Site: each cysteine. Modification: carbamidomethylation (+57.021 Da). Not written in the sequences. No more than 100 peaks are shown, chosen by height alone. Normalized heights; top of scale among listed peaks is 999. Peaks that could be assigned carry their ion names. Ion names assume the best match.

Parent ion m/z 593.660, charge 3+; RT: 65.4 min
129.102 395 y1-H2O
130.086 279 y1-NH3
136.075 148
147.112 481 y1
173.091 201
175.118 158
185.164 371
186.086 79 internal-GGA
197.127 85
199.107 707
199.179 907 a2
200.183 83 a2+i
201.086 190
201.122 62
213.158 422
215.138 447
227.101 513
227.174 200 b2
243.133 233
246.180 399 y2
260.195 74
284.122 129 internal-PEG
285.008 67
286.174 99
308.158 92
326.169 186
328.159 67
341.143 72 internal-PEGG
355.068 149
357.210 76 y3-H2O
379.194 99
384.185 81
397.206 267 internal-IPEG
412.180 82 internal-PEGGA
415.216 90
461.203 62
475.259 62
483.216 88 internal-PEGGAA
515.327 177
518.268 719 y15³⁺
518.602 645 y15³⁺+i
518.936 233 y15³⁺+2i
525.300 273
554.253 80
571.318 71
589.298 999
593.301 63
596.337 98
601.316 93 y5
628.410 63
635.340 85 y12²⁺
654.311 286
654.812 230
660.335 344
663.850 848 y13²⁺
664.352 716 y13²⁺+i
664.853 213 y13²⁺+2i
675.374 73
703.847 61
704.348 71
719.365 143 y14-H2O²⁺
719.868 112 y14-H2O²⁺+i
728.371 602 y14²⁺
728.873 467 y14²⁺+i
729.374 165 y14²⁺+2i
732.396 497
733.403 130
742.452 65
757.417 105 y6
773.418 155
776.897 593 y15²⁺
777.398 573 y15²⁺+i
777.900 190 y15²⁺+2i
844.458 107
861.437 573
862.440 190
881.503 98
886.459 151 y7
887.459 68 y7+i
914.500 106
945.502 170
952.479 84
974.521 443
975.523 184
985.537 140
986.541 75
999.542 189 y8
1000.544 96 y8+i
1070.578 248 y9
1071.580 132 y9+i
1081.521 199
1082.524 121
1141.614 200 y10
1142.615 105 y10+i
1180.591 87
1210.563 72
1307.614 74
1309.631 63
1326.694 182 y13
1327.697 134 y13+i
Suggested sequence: LIPEGGAAALERPEEVK (99%)
PTMs: none; Elemental formula: C78H131N21O26; Share of listed intensity explained: 51%; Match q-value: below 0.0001; From protein: 2-oxoglutarate dehydrogenase complex component E1 (OGDH, A0A671TLQ0); Location: 914-930; Species: Sparus aurata; Precursor neutral mass: 1777.958 Da; Order not shown by the fragments: G6-A7, P13-E15
Probably co-isolated: EITALAPPTM(ox)K, 2+, precursor 594.32. Ions: b2 243.133, b4 415.216, y5 589.298, y6 660.335, y7 773.418, y8 844.458, y9 945.502

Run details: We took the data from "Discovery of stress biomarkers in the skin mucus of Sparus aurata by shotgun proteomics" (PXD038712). The biological source of the sample is Sparus aurata. Experimental condition: material: skin mucus; treatment: hypoxia. Digested with trypsin. Run on Q Exactive.